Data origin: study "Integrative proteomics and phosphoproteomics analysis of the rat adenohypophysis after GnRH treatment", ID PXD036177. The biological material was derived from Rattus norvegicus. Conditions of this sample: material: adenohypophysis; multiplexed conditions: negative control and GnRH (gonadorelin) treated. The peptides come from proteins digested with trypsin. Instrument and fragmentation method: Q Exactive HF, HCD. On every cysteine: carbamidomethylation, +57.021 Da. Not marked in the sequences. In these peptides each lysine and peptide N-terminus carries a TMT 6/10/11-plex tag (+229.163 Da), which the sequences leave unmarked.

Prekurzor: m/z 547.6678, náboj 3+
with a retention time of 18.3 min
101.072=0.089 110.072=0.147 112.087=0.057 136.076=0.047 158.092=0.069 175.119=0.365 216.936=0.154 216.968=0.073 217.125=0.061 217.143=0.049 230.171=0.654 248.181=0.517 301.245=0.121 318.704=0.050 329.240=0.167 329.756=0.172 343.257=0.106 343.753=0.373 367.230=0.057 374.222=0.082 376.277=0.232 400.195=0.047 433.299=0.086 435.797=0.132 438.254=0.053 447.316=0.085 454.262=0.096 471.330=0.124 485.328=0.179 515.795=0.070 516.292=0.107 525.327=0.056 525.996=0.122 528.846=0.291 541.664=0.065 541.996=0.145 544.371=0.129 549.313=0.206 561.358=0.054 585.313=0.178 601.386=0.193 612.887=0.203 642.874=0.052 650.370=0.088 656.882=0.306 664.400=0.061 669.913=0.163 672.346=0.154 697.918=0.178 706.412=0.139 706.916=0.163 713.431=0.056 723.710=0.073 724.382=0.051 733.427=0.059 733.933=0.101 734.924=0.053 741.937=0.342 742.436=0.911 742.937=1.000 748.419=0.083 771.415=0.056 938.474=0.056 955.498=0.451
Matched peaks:
* 175.12 = y1+
* 585.31 = y5+
* 672.35 = y6+
* 771.42 = y7+
* 955.50 = y9+
* 656.88 = y10++
* 438.25 = y10+++
* 329.24 = b1+
* 343.75 = b2++
* 435.80 = b4++
* 485.33 = b5++
* 528.85 = b6++
* 612.89 = b8++
* 669.91 = b9++
* 158.09 = y1-NH3+
* 400.20 = y3-NH3+
* 938.47 = y9-NH3+
* 301.25 = a1+
* 541.66 = p-H2O+++
* 542.00 = p-NH3+++
* 101.07 = Imm-Q
* 112.09 = Imm-R-NH3
* 230.17 = whole tag
First choice: VKPSVSPANQR
Estimated confidence: almost certain, 99%
Close rivals: none in contention
Modified residues: only the fixed ones; Chemical formula: C66[13C]8H127N19[15N]2O20; Calculated mass: 1639.9775 Da; Precursor error: +2.5 ppm; Intensity explained: 40%; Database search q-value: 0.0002; Organism: Rattus norvegicus; Order not shown by the fragments: P3-S4, P7-A8